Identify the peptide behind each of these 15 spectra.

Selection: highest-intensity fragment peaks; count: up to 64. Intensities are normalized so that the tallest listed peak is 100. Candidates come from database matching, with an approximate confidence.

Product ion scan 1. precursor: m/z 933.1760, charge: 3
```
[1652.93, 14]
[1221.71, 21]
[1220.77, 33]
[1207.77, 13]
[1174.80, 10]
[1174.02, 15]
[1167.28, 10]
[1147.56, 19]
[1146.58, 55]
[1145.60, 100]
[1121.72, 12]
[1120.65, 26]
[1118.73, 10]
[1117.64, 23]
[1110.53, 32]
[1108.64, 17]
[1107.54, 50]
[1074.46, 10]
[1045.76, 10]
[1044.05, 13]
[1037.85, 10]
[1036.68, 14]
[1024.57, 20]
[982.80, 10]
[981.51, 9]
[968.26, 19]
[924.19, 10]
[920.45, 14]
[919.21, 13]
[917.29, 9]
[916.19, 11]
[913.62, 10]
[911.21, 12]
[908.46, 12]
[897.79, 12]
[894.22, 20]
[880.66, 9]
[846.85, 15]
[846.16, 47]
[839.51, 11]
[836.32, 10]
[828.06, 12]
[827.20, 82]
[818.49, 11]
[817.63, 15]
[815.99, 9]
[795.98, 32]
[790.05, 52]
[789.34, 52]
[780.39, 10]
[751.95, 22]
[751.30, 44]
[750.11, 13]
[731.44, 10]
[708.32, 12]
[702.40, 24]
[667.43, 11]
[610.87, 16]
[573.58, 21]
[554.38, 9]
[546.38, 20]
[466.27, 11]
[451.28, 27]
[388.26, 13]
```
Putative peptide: [TMTpro]-GADSVIMELLSVASPDGASLEK[TMTpro]
Estimated probability: 0.90
Modified residues: a TMTpro tag on the N-terminus and a TMTpro tag on K22 | Precursor mass error: -0.5 ppm | Order taken from the database: G1-E8, L10-A13, P15-D16, G17-A18, S19-E21
Fragment assignments: y(1) = 451.28, b(12)-H2O 2+ = 751.30, y(4) = 780.39, y(13) 2+ = 789.34, b(13) 2+ = 795.98, b(14) 2+ = 839.51, y(14) 2+ = 846.16, y(6) = 908.46, b(19)-H2O 2+ = 1044.05, b(8) = 1107.54, b(8) iso1 = 1108.64, y(8) = 1120.65, y(8) iso1 = 1121.72, y(9) = 1207.77, b(9) = 1220.77, b(9) iso1 = 1221.71

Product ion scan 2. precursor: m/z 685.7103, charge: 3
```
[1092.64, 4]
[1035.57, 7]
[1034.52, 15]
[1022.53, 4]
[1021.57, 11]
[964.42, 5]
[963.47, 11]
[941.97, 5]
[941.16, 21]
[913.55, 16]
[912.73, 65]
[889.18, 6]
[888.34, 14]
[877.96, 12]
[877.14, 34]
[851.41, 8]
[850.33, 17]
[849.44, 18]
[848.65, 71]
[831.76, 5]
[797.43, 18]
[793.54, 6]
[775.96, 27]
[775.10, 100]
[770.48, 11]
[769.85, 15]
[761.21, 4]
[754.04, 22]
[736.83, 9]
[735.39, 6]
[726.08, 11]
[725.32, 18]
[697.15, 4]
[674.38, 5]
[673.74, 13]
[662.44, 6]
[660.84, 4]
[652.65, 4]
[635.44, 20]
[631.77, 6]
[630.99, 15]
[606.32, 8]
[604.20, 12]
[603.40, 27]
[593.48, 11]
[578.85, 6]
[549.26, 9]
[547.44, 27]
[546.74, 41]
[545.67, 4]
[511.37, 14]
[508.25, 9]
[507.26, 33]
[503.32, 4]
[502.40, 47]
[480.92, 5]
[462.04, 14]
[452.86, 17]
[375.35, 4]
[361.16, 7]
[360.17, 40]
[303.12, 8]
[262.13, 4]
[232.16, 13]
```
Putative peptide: [TMTpro]-FLGQATVALDEVFGAGR
Estimated probability: 0.99
Modified residues: a TMTpro tag on the N-terminus | Precursor mass error: -1.5 ppm | Order taken from the database: F1-V7
Fragment assignments: y(2) = 232.16, y(3) = 303.12, y(4) = 360.17, y(4) iso1 = 361.16, y(5) = 507.26, y(5) iso1 = 508.25, b(8) 2+ = 546.74, b(9) 2+ = 603.40, y(6) = 606.32, b(10) 2+ = 660.84, b(11) 2+ = 725.32, y(7) = 735.39, b(12) 2+ = 775.10, b(13) 2+ = 848.65, b(14) 2+ = 877.14, b(15) 2+ = 912.73, b(16) 2+ = 941.16, y(9) = 963.47, y(9) iso1 = 964.42, b(7) = 1021.57, b(7) iso1 = 1022.53, y(10) = 1034.52, y(10) iso1 = 1035.57, b(8) = 1092.64

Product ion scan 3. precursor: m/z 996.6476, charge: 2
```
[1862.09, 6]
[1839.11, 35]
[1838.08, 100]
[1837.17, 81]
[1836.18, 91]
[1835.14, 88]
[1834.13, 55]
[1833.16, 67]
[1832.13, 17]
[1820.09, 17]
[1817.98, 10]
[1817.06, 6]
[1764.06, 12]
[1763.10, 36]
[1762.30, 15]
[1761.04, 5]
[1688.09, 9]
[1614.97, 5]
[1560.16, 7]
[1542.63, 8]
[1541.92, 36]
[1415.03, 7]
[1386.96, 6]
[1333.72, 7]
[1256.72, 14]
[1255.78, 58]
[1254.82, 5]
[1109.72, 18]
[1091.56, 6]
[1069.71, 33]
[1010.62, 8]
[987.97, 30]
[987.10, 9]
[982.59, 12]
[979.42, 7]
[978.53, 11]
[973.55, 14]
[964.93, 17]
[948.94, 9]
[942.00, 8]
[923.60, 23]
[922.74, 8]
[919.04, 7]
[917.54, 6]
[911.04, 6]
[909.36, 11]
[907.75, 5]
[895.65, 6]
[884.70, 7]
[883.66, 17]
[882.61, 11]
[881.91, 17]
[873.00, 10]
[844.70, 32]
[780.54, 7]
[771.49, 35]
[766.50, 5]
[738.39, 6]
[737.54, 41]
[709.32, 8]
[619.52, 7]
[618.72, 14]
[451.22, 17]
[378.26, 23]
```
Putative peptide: [TMTpro]-K[TMTpro]GESVK[TMTpro]K[TMTpro]
Estimated probability: 0.98
Modified residues: a TMTpro tag on the N-terminus, a TMTpro tag on K1, a TMTpro tag on K6 and a TMTpro tag on K7 | Precursor mass error: -4.0 ppm | Order taken from the database: G2-E3
Fragment assignments: y(1) = 451.22, b(1) = 737.54, b(1) iso1 = 738.39, a(2) = 766.50, b(6) 2+ = 771.49, y(2) = 883.66, y(2) iso1 = 884.70, a(3) = 895.65, b(3) = 923.60, y(3) or a(4) = 982.59, precursor-H2O 2+ = 987.97, b(4) = 1010.62, y(4) = 1069.71, b(5)-H2O = 1091.56, b(5) = 1109.72, y(6) = 1255.78, y(6) iso1 = 1256.72, b(6) = 1541.92

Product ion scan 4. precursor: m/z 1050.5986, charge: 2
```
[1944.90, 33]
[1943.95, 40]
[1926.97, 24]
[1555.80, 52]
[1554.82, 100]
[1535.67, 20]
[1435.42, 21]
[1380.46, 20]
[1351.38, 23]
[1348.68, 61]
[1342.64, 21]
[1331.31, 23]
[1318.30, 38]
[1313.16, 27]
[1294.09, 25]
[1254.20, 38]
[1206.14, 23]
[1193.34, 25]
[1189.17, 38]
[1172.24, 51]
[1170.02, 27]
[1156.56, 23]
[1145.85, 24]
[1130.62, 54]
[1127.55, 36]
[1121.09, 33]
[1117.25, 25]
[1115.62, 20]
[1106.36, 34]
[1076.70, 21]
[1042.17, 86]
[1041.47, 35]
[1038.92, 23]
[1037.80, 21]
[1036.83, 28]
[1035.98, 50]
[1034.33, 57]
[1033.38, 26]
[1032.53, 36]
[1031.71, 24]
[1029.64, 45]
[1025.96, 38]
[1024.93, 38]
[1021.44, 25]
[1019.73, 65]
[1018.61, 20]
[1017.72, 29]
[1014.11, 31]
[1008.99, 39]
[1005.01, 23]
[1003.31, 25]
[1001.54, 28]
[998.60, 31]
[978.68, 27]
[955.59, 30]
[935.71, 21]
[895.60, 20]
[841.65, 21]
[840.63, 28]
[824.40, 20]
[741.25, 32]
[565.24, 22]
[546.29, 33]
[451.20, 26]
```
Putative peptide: [TMTpro]-LQPSQLSSNLYNK[TMTpro]
Estimated probability: 0.95
Modified residues: a TMTpro tag on the N-terminus and a TMTpro tag on K13 | Precursor mass error: -2.2 ppm | Order taken from the database: L1-Q2, P3-S8, N9-Y11
Fragment assignments: y(1) = 451.20, b(2) = 546.29, y(2) = 565.24, y(4)-NH3 = 824.40, b(5)-H2O = 840.63, y(5) = 955.59, precursor-H2O 2+ = 1041.47, b(8)-H2O = 1127.55, b(11) = 1535.67, y(11) = 1554.82, y(11) iso1 = 1555.80

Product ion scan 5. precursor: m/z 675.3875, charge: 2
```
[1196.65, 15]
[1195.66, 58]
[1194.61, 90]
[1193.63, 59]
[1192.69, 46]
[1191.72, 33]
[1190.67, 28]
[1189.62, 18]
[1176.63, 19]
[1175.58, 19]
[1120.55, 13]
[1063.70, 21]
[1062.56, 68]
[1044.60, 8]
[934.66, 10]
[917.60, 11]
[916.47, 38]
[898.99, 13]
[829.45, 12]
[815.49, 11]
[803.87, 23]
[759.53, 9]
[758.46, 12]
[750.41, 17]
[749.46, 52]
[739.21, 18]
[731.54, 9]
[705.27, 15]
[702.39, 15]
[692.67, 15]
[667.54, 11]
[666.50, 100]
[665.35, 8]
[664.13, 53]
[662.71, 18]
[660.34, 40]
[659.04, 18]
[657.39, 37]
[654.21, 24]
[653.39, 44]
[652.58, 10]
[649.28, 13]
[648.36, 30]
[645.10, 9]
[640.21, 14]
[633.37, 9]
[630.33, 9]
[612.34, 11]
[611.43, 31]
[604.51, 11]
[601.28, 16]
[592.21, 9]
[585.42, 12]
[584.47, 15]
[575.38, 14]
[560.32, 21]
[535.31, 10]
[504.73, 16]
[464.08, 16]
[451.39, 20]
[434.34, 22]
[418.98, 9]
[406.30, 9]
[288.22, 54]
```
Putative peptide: [TMTpro]-ETLTPSELR
Estimated probability: 0.99
Modified residues: a TMTpro tag on the N-terminus | Precursor mass error: +6.0 ppm | Order taken from the database: P5-E7
Fragment assignments: y(2) = 288.22, a(1) = 406.30, b(1) = 434.34, b(2) = 535.31, y(5) = 601.28, b(3)-H2O = 630.33, b(3) = 648.36, b(3) iso1 = 649.28, precursor-H2O 2+ = 666.50, y(6) = 702.39, b(4) = 749.46, b(4) iso1 = 750.41, y(7) = 815.49, y(8) = 916.47, y(8) iso1 = 917.60, b(7)-H2O = 1044.60, b(7) = 1062.56, b(7) iso1 = 1063.70, b(8) = 1175.58

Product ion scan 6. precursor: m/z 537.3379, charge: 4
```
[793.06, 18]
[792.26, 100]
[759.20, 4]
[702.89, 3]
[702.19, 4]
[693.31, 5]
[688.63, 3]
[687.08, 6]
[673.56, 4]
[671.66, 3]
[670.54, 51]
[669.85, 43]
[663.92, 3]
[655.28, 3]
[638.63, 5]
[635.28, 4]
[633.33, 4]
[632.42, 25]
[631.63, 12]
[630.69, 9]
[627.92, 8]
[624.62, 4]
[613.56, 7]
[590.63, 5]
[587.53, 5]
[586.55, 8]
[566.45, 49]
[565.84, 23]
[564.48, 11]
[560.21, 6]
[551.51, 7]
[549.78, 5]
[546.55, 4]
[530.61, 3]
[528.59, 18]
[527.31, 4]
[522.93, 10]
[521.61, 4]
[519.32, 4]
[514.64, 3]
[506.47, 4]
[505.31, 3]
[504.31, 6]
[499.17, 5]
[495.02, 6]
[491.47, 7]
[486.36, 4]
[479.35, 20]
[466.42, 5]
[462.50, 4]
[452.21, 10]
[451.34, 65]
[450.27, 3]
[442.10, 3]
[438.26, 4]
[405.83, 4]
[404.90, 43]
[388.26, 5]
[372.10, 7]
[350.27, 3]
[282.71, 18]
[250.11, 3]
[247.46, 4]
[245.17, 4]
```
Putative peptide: [TMTpro]-LVLIGSNHSLPFLK[TMTpro]
Estimated probability: 0.95
Modified residues: a TMTpro tag on the N-terminus and a TMTpro tag on K14 | Precursor mass error: +2.5 ppm | Order taken from the database: L1-L10, P11-F12
Fragment assignments: y(2) 2+ = 282.71, y(4) 2+ = 404.90, y(1) = 451.34, y(1) iso1 = 452.21, y(2) = 564.48, y(8) 2+ or b(3) = 630.69, b(10) 2+ = 669.85, b(12) 2+ = 792.26

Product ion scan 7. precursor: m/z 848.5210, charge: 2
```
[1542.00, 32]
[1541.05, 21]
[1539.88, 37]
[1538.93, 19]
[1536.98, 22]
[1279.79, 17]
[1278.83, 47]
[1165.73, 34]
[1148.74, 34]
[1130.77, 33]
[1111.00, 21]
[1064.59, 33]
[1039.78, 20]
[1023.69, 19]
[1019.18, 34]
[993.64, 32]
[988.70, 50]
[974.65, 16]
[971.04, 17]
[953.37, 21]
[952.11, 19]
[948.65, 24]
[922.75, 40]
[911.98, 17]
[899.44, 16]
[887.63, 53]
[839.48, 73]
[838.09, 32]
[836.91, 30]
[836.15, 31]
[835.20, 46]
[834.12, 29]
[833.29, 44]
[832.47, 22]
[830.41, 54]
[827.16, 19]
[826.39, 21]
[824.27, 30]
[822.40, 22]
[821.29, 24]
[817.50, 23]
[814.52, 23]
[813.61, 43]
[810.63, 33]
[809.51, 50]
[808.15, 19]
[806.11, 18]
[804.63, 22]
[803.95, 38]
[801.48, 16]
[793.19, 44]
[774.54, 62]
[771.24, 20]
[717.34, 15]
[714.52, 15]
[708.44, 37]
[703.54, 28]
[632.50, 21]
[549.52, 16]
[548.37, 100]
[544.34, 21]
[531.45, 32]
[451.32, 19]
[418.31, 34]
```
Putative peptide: [TMTpro]-ILTAALTC[Carbamidomethyl]PK[TMTpro]
Estimated probability: 0.99
Modified residues: a TMTpro tag on the N-terminus, carbamidomethylation on C8 and a TMTpro tag on K10 | Precursor mass error: +1.4 ppm | Order taken from the database: none
Fragment assignments: b(1) = 418.31, y(1) = 451.32, b(2) = 531.45, y(2) = 548.37, y(2) iso1 = 549.52, b(3) = 632.50, b(4) = 703.54, y(3) = 708.44, b(5) = 774.54, y(4) = 809.51, y(4) iso1 = 810.63, precursor-H2O 2+ = 839.48, b(6) = 887.63, y(5) = 922.75, b(7) = 988.70, y(6) = 993.64, y(7) = 1064.59, b(8) = 1148.74, y(8) = 1165.73, y(9) = 1278.83, y(9) iso1 = 1279.79

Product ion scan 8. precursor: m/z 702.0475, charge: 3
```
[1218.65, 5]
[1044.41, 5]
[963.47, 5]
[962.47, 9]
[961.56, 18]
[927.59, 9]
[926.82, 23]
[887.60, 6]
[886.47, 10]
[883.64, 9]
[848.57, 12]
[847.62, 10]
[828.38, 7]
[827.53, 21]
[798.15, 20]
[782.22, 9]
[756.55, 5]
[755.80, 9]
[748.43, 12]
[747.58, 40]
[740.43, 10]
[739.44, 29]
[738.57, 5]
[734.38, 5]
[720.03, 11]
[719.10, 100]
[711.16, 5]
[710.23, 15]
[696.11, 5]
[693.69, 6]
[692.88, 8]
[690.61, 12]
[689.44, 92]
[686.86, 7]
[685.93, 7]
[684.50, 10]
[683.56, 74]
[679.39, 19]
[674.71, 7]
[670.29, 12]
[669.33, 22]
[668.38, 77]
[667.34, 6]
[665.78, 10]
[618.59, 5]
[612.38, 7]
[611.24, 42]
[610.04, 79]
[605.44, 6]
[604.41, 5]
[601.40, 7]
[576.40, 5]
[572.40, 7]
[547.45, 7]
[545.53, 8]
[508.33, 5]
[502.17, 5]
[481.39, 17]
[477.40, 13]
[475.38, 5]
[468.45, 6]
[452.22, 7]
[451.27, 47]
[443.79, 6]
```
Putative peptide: [TMTpro]-AVTSANIQEFAGC[Carbamidomethyl]K[TMTpro]
Estimated probability: 0.99
Modified residues: a TMTpro tag on the N-terminus, carbamidomethylation on C13 and a TMTpro tag on K14 | Precursor mass error: -3.5 ppm | Order taken from the database: A1-V2, S4-A5
Fragment assignments: y(5) 2+ = 443.79, y(1) = 451.27, y(1) iso1 = 452.22, b(2) = 475.38, b(7) 2+ = 481.39, y(6) 2+ = 508.33, b(8) 2+ = 545.53, y(7) 2+ = 572.40, b(3) = 576.40, b(9) 2+ = 610.04, y(3) = 668.38, y(3) iso1 = 669.33, b(10) 2+ = 683.56, y(9) 2+ = 685.93, b(11) 2+ = 719.10, b(5) = 734.38, y(4) = 739.44, y(4) iso1 = 740.43, b(12) 2+ = 747.58, b(13) 2+ = 827.53, b(6) = 848.57, y(5) = 886.47, y(5) iso1 = 887.60, b(7) = 961.56, b(7) iso1 = 962.47, b(9) = 1218.65

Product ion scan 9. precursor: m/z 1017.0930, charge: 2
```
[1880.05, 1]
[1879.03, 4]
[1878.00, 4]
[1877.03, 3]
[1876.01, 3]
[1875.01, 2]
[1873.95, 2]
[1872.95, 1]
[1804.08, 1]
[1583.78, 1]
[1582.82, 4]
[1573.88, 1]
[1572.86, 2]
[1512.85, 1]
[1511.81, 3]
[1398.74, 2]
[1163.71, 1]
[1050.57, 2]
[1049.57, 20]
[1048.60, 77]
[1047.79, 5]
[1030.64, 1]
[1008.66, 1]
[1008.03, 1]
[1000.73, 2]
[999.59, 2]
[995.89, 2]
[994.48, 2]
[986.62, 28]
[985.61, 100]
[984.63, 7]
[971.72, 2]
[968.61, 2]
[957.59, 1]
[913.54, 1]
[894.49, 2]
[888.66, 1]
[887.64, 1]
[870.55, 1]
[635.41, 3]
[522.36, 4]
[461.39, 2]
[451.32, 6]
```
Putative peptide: [TMTpro]-RPGAALDPGC[Carbamidomethyl]VLAK[TMTpro]
Estimated probability: 0.99
Modified residues: a TMTpro tag on the N-terminus, carbamidomethylation on C10 and a TMTpro tag on K14 | Precursor mass error: -1.7 ppm | Order taken from the database: P2-L6, P8-G9, C10-V11
Fragment assignments: y(1) = 451.32, y(2) = 522.36, y(3) = 635.41, b(6) = 870.55, y(5) = 894.49, b(7)-NH3 = 968.61, b(7) = 985.61, b(7) iso1 = 986.62, y(7) = 1048.60, y(7) iso1 = 1049.57, b(11) = 1398.74, b(12) = 1511.81, b(12) iso1 = 1512.85, y(13) = 1572.86, y(13) iso1 = 1573.88, b(13) = 1582.82, b(13) iso1 = 1583.78

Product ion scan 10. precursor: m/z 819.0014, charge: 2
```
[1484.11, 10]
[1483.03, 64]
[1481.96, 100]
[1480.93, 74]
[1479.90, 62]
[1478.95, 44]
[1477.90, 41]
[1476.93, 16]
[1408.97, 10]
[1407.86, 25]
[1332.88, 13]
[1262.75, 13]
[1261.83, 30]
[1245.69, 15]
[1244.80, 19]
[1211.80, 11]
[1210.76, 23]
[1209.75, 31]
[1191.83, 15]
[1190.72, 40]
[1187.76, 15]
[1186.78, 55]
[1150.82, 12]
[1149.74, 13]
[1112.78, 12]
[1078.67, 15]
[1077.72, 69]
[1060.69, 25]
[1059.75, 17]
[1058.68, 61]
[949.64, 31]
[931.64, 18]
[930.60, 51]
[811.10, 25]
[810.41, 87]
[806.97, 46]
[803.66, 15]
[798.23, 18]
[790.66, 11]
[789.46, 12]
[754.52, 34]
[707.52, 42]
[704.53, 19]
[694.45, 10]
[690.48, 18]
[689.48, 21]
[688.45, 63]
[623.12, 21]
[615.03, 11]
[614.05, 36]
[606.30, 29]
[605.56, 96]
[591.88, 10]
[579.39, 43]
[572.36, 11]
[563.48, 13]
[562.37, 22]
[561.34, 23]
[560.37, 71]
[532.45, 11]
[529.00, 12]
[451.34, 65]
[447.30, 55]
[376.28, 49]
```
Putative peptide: [TMTpro]-AAIQELQQK[TMTpro]
Estimated probability: 0.99
Modified residues: a TMTpro tag on the N-terminus and a TMTpro tag on K9 | Precursor mass error: +4.7 ppm | Order taken from the database: E5-L6
Fragment assignments: b(1) = 376.28, b(2) = 447.30, y(1) = 451.34, a(3) = 532.45, b(3) = 560.37, b(3) iso1 = 561.34, y(2) = 579.39, b(4) = 688.45, y(3) = 707.52, precursor-H2O 2+ = 810.41, b(6) = 930.60, b(6) iso1 = 931.64, y(5) = 949.64, b(7) = 1058.68, b(7) iso1 = 1059.75, y(6) = 1077.72, y(6) iso1 = 1078.67, b(8) = 1186.78, b(8) iso1 = 1187.76, y(7) = 1190.72, y(7) iso1 = 1191.83, y(8) = 1261.83, y(8) iso1 = 1262.75

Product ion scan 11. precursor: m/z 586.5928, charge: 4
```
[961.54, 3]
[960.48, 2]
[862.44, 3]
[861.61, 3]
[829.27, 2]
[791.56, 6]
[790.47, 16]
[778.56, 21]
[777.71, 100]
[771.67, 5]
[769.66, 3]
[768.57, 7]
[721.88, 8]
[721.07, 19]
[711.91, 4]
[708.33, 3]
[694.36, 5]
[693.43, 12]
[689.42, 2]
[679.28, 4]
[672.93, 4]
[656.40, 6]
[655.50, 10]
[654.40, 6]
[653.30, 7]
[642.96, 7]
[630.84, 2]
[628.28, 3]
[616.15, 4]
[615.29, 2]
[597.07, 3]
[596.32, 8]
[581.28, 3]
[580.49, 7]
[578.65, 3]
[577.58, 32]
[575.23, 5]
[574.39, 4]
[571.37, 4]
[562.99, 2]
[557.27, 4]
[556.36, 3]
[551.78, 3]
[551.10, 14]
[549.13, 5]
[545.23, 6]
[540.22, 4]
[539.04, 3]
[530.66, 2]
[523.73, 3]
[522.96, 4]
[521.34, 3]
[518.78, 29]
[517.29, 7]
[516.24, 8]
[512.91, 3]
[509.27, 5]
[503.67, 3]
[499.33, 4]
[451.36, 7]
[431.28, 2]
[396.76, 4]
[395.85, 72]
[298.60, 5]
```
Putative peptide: [TMTpro]-LVGLDGTVIHMLPPPPVQR
Estimated probability: 0.99
Modified residues: a TMTpro tag on the N-terminus | Precursor mass error: -2.0 ppm | Order taken from the database: L1-G3, L4-T7, V8-H10, P15-R19
Fragment assignments: y(7) 2+ = 395.85, b(3) = 574.39, y(5) = 596.32, b(10) 2+ = 655.50, y(6) = 693.43, y(6) iso1 = 694.36, b(11) 2+ = 721.07, b(12) 2+ = 777.71, y(7) = 790.47, y(7) iso1 = 791.56, b(7) = 960.48

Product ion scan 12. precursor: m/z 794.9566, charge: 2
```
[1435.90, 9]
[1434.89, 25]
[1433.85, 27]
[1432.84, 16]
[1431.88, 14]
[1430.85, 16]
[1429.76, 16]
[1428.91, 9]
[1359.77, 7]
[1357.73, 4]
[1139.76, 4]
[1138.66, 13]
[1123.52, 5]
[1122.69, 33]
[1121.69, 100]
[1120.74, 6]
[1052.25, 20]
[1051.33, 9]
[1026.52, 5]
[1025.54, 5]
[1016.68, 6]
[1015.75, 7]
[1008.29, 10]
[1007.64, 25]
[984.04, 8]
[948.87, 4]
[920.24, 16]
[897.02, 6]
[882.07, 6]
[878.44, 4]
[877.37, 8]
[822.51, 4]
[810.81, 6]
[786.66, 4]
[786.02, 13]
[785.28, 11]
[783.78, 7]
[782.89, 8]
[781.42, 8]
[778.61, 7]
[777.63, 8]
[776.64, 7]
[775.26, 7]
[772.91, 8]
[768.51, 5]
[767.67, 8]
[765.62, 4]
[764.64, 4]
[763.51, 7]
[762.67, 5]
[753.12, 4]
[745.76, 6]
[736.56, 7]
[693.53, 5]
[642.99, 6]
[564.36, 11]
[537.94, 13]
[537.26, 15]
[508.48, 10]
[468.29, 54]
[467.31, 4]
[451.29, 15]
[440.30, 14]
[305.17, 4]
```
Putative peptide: [TMTpro]-YPTTEELK[TMTpro]
Estimated probability: 0.99
Modified residues: a TMTpro tag on the N-terminus and a TMTpro tag on K8 | Precursor mass error: -1.2 ppm | Order taken from the database: P2-T4
Fragment assignments: a(1) = 440.30, y(1) = 451.29, b(1) = 468.29, a(2) = 537.26, y(2) = 564.36, y(3) = 693.53, precursor-H2O 2+ = 786.02, y(4) = 822.51, y(6)-NH3 or b(6)-H2O = 1007.64, b(6) = 1025.54, b(7)-H2O = 1120.74, y(7) = 1121.69, y(7) iso1 = 1122.69, b(7) = 1138.66, b(7) iso1 = 1139.76

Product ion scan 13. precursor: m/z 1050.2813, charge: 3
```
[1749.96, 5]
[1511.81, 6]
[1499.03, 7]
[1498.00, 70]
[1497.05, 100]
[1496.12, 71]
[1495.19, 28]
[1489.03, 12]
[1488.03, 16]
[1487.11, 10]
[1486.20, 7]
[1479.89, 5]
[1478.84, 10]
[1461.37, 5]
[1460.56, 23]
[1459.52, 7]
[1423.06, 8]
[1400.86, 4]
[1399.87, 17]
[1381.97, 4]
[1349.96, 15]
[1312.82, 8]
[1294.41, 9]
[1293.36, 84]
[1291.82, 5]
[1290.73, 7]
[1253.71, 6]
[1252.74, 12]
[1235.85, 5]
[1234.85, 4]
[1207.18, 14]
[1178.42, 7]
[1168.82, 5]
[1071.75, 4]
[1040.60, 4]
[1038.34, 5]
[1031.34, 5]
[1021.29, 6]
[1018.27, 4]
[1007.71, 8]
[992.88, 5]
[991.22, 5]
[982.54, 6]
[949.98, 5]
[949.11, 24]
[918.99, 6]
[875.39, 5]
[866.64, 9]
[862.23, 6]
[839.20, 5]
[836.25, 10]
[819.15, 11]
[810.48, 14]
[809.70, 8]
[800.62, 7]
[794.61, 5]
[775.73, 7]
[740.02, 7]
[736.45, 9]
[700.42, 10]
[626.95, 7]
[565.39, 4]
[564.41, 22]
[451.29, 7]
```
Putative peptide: [TMTpro]-GK[TMTpro]GGVTGSPEASISGSK[TMTpro]GDLK[TMTpro]
Estimated probability: 0.99
Modified residues: a TMTpro tag on the N-terminus, a TMTpro tag on K2, a TMTpro tag on K17 and a TMTpro tag on K21 | Precursor mass error: -0.8 ppm | Order taken from the database: G1-K2, G3-V5, G7-S8, P9-E10, G15-S16, G18-D19
Fragment assignments: y(1) = 451.29, y(2) = 564.41, y(2) iso1 = 565.39, y(8) 2+ = 700.42, y(4) = 736.45, b(10) 2+ = 740.02, b(11) 2+ = 775.73, b(2) = 794.61, y(10) 2+ = 800.62, b(12) 2+ = 819.15, y(11) 2+ = 836.25, b(13)-H2O 2+ = 866.64, b(14) 2+ = 918.99, y(13) 2+ = 949.11, b(16) 2+ = 991.22, b(5) = 1007.71, y(15) 2+ = 1021.29, y(16) 2+ = 1071.75, y(5) = 1168.82, y(19) 2+ = 1178.42, b(17) 2+ = 1207.18, b(8) = 1252.74, b(8) iso1 = 1253.71, b(19) 2+ = 1293.36, y(7) = 1312.82, b(20) 2+ or b(9) = 1349.96, y(8) = 1399.87, y(8) iso1 = 1400.86, b(10) = 1478.84, b(10) iso1 = 1479.89, b(13) = 1749.96

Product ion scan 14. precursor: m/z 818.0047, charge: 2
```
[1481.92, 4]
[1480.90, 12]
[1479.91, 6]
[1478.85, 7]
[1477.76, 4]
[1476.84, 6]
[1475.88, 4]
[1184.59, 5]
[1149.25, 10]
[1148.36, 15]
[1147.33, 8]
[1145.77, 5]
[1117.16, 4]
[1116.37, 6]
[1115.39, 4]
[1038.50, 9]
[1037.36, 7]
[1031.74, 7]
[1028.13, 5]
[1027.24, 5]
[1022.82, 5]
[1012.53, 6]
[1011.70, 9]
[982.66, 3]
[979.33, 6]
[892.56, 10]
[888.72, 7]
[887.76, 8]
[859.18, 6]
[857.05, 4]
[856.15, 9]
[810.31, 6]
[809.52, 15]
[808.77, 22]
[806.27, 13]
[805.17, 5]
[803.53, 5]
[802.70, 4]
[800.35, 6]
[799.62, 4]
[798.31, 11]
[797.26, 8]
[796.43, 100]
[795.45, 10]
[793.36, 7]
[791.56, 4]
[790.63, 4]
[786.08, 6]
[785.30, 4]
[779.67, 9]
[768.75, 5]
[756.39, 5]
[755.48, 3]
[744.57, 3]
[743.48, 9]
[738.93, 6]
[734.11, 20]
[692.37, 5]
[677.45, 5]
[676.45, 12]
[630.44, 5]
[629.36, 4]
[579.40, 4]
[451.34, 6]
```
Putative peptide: [TMTpro]-TSHILSLQK[TMTpro]
Estimated probability: 0.90
Modified residues: a TMTpro tag on the N-terminus and a TMTpro tag on K9 | Precursor mass error: -3.9 ppm | Order taken from the database: T1-H3
Fragment assignments: y(1) = 451.34, y(2) = 579.40, b(3) = 630.44, y(3) = 692.37, b(4) = 743.48, b(4) iso1 = 744.57, y(4) = 779.67, precursor-H2O 2+ = 808.77, y(5) = 892.56, b(7)-H2O = 1038.50, b(8) = 1184.59

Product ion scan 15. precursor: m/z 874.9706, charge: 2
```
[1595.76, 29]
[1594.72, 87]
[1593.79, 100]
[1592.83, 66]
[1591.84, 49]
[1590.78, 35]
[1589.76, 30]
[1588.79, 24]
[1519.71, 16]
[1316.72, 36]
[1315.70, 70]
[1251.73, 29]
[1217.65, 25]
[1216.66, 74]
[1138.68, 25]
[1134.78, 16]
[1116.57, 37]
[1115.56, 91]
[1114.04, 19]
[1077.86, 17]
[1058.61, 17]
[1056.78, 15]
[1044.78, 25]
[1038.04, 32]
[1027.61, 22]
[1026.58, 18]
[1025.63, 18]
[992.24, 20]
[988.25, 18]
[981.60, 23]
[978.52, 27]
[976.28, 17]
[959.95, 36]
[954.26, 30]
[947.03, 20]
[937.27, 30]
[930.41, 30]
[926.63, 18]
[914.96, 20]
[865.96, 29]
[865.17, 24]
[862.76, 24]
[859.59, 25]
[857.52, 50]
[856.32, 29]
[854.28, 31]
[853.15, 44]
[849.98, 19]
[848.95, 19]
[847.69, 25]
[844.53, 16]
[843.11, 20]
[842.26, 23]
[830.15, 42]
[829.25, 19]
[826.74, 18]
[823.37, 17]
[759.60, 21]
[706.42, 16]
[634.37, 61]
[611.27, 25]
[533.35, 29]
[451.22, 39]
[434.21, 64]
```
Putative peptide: [TMTpro]-EVTPFFIIYC[Carbamidomethyl]R
Estimated probability: 0.99
Modified residues: a TMTpro tag on the N-terminus and carbamidomethylation on C10 | Precursor mass error: -1.5 ppm | Order taken from the database: P4-F6, Y9-R11
Fragment assignments: b(1) = 434.21, b(2) = 533.35, y(4) = 611.27, b(3) = 634.37, precursor-H2O 2+ = 865.96, b(6) = 1025.63, y(8) = 1115.56, y(8) iso1 = 1116.57, b(7) = 1138.68, y(9) = 1216.66, y(9) iso1 = 1217.65, b(8) = 1251.73, y(10) = 1315.70, y(10) iso1 = 1316.72

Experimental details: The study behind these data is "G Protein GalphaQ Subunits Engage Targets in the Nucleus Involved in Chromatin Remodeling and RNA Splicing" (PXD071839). Source species: Homo sapiens. Sample conditions: strain: HEK293A; material: cells; extract: streptavidin pulldown of biotinylated proteins; multiplexed conditions: Galphaq(Q209L)-TurboID, Galphaq(wild type)-TurboID, TurboID-CaaX control. Proteins were proteolysed with trypsin. The spectra come from Orbitrap Fusion, and fragmentation was by CID. Fragment m/z values are accurate only to about 0.5.